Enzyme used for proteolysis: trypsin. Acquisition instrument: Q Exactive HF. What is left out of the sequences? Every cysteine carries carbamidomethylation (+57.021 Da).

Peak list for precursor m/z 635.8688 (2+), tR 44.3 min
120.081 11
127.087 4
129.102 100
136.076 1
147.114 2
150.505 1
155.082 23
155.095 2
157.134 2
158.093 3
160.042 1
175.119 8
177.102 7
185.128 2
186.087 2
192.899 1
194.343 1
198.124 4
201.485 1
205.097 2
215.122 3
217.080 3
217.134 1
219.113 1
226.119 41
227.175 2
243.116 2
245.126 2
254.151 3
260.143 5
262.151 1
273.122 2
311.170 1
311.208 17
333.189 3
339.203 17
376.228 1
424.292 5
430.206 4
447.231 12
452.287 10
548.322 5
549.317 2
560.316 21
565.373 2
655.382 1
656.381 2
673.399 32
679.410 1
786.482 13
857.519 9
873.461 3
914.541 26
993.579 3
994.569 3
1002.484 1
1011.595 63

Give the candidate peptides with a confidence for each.
MKPGAILINASR (very strong)

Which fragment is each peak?
1011.595 [y10]; 226.119 [internal-PGA]; 673.399 [y6]; 914.541 [y9]; 155.082 [internal-PG]; 560.316 [y5]; 339.203 [internal-PGAI]; 786.482 [y7]; 447.231 [y4]; 452.287 [internal-PGAIL]; 857.519 [y8]; 175.119 [y1]; 260.143 [b2]; 127.087 [internal-PG-CO]; 430.206 [y4-NH3]; 994.569 [y10-NH3]; 333.189 [y3]; 158.093 [y1-NH3]; 993.579 [y10-H2O]; 157.134 [internal-AI-CO]; 245.126 [y2-NH3]; 227.175 [internal-IL]; 565.373 [internal-PGAILI]; 273.122 [internal-NAS]; 243.116 [b2-NH3]; 185.128 [internal-AI]; 186.087 [internal-NA]; 262.151 [y2]

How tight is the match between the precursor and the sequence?
Error in ppm: +0.3 (calculated m/z 635.8686).

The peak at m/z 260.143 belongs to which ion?
Assignment for m/z 260.143: b2, i.e. the first 2 residues (MK), charge 1+.

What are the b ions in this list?
b2.

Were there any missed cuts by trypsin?
Zero.